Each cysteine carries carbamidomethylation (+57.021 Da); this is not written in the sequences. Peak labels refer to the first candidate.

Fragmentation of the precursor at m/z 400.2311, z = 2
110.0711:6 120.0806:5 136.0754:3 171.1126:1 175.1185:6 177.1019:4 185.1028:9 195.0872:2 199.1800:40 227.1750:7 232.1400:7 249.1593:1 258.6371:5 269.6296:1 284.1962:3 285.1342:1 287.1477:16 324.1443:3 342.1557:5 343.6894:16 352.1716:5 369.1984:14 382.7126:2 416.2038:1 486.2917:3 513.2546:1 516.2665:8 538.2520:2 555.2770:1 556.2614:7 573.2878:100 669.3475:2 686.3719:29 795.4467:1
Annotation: y1 +R at 175.1185; y2 +G at 232.1400; y3 +H at 369.1984; y4 +F at 516.2665; y4++ at 258.6371; y5 +G at 573.2878; y5++ at 287.1477; y6 +I at 686.3719; y6++ at 343.6894; b2 +LI at 227.1750; b3 +G at 284.1962; y3-NH3 at 352.1716; y5-NH3 at 556.2614; y6-NH3 at 669.3475; a2 at 199.1800; internal IG at 171.1126; internal HG at 195.0872; internal FH at 285.1342; internal GFH at 342.1557; immonium H at 110.0711; immonium F at 120.0806
Likeliest peptide: LIGFHGR
Match confidence: uncertain
Close rivals: LLGFHGR, uncertain
I/L variants: identical fragment masses.
Observed mass: 798.448 Da

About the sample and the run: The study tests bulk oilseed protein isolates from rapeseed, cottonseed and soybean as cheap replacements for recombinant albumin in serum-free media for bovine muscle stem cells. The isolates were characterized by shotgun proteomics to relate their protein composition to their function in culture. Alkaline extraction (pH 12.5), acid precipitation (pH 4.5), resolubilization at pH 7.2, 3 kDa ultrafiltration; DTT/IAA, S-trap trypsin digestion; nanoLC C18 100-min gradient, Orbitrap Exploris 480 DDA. Experimental condition: organism: Brassica napus; material: rapeseed protein isolate; extract: alkaline extraction, acid precipitation, soluble at pH 7.2, ultrafiltration 3 kDa. Peptides were generated by digestion with trypsin. Spectra from Orbitrap Exploris 480, fragmentation method HCD.